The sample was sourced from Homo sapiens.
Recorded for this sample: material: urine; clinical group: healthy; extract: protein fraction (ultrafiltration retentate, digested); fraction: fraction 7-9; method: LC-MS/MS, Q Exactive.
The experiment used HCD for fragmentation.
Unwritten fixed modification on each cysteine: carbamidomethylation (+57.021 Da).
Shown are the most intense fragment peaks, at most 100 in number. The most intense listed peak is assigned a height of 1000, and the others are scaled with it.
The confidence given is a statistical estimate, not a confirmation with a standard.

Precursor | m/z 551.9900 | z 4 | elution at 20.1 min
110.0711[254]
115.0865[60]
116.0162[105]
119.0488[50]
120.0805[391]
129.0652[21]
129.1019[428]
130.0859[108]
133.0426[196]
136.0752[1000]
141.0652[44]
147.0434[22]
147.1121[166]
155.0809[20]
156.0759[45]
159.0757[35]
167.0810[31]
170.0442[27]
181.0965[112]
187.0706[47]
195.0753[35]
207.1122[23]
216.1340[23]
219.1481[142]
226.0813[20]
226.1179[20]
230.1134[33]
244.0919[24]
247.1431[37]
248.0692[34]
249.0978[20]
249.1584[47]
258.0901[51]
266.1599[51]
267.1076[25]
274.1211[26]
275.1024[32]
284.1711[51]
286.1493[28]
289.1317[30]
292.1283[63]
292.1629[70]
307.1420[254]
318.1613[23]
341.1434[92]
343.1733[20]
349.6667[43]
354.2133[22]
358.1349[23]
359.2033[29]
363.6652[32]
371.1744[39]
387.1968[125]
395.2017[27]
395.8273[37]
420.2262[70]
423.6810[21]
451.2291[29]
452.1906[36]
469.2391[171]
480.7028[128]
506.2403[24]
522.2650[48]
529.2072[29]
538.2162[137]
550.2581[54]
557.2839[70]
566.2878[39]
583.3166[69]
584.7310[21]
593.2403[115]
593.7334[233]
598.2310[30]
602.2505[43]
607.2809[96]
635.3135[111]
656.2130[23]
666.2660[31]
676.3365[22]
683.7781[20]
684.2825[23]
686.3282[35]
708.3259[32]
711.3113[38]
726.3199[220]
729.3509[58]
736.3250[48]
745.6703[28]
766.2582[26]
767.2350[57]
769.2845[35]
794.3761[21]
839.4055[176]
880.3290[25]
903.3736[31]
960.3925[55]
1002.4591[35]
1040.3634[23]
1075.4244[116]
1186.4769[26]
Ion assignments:
* 136.08 = imm Y
* 129.10 = y(1)-H2O+
* 110.07 = imm H
* 307.14 = y(2)+
* 593.73 = y(10)-NH3++
* 726.32 = b(7)+
* 133.04 = imm C(cam)
* 839.41 = b(8)+
* 469.24 = b(5)+
* 147.11 = y(1)+
* 538.22 = y(9)++
* 480.70 = y(8)++
* 1075.42 = y(9)+
* 593.24 = y(10)-H2O++
* 130.09 = y(1)-NH3+
* 341.14 = int(PGAD)
* 420.23 = y(3)+
* 557.28 = y(4)+
* 292.13 = int(YQ)
* 960.39 = y(8)+
* 258.09 = int(PC)
* 187.07 = int(AD)
* 602.25 = y(10)++
* 371.17 = int(PCL)
* 566.29 = b(6)+
* 452.19 = y(7)++
* 1002.46 = b(9)+
* 686.33 = y(5)+
* 159.08 = int(AD-CO)
* 363.67 = b(7)++
* 903.37 = y(7)+
* 289.13 = y(2)-H2O+
* 529.21 = y(9)-H2O++
* 451.23 = b(5)-H2O+
* 274.12 = int(CL)
* 267.11 = int(EH)
* 244.09 = int(QN[Deamidated])
* 358.13 = int(QN[Deamidated]GG)
* 684.28 = y(11)++ M+1
* 354.21 = b(4)+
* 423.68 = y(6)++
* 129.07 = int(GA)
* 683.78 = y(11)++
* 226.12 = b(5)-H2O++
* 155.08 = int(PG)
* 249.10 = int(EH-H2O)
Best candidate: KPGADPCLYQN[Deamidated]GGCEHICK [90%]
Elemental formula: C91H141N27O31S3 | Matched intensity: 64% | From protein: Pro-epidermal growth factor (EGF, P01133) | Position in protein: 739-757 | Protein's organism: Homo sapiens | Precursor neutral mass: 2203.931 Da